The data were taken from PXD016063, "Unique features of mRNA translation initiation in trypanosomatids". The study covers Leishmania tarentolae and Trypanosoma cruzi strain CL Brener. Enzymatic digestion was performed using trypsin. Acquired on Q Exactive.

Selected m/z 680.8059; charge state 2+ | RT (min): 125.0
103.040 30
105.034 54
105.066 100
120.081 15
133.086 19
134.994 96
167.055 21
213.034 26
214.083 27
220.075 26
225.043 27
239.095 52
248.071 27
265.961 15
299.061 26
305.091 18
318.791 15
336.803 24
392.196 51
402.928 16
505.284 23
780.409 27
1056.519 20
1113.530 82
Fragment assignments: imm. F 120.081, a2 220.075, b2 248.071, b3 305.091, y3 392.196, y4 505.284, y6 780.409, y8 1056.519, y9 1113.530
Best match: SC[+57.0215]GFEQFLNMK (99%)
Modified residues: carbamidomethylation on C2
Mass error: +1.5 ppm
Bond coverage: 5 of 10
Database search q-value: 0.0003
Precursor neutral mass: 1359.597 Da